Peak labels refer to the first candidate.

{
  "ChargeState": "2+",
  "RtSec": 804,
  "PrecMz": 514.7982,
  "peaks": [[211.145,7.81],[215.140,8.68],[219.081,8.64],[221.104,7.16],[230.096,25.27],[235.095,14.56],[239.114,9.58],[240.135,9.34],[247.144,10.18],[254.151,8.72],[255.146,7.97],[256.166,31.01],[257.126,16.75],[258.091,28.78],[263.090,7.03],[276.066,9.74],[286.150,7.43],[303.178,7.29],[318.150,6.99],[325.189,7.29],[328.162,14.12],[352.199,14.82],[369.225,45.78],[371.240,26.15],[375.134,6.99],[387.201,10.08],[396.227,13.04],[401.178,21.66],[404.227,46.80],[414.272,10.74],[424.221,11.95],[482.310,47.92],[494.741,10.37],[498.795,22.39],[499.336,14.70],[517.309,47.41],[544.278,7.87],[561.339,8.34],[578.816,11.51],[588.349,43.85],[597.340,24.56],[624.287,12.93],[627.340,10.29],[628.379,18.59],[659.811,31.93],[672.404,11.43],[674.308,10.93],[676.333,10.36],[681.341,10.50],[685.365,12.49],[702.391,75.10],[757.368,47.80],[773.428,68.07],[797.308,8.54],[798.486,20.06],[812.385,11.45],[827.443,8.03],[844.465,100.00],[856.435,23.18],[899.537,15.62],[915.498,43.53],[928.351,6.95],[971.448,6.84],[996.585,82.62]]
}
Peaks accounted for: y(2) +QR at 303.178; y(3) +T at 404.227; y(4) +I at 517.309; y(5) +A at 588.349; y(6) +N at 702.391; y(7) +A at 773.428; y(8) +A at 844.465; y(9) +A at 915.498; b(3) +LAA at 256.166; y(2)-NH3 at 286.150; y(3)-NH3 at 387.201; y(6)-NH3 at 685.365; y(8)-NH3 at 827.443; b(5)-NH3 at 424.221; int AAN at 257.126; int AAAN at 328.162
Putative peptide: LAAANAITQR (prob. 0.99)
PTMs: none; Molecular formula: C43H77N15O14; Error: +4.3 ppm; Explained intensity: 40%; Bond coverage: 8 of 9; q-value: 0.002; Measured neutral mass: 1027.582 Da; Peptide ends: one end was not made by the enzyme; Residues the ladder does not order: Q9-R10

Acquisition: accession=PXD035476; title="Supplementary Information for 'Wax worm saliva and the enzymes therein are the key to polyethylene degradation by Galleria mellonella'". In terms of species, the sample is from Galleria mellonella. Recorded for this sample: material: saliva; time: larva; medium: beeswax. Cleaved with trypsin. Instrument: Q Exactive HF.